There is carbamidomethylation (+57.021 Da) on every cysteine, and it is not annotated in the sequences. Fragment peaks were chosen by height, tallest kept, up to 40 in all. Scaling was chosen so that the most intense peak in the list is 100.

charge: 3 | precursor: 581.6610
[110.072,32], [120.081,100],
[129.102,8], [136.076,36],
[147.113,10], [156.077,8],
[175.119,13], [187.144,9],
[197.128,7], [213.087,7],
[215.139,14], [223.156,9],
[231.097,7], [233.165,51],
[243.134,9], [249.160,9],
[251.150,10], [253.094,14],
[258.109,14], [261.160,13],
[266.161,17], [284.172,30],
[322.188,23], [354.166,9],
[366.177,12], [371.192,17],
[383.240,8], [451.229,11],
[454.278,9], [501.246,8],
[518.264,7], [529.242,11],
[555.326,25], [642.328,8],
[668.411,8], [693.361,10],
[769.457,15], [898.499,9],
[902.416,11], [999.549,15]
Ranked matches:
- FLQELLTETITAVHK, probability 99%
Monoisotopic mass: 1741.9614 Da | Error: -0.2 ppm | Bond coverage: 11 of 14 | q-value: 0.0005 | Observed mass: 1741.961 Da
Peak identities: y1 (147.113); y2 (284.172); y3 (383.240); y4 (454.278); y5 (555.326); y6 (668.411); y7 (769.457); y8 (898.499); y9 (999.549); b2 (261.160); b4 (518.264); y1-H2O (129.102); y2-H2O (266.161); a2 (233.165); internal LT-CO (187.144); internal LT-H2O (197.128); internal TE-H2O (213.087); internal LT (215.139); internal TE (231.097); internal EL (243.134); internal QE (258.109); internal LQE (371.192); immonium H (110.072); immonium F (120.081)

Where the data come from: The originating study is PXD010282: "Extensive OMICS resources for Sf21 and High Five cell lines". The study's record names Spodoptera frugiperda and Trichoplusia ni. Conditions of this sample: strain: Sf21; material: cells; extract: tryptic peptides, high pH reversed-phase prefractionated; method: MaxQuant Andromeda peak list, HCD FTMS. The protease used was trypsin. The peak lists were processed by MaxQuant, which moves fragments of known charge to their 1+ m/z.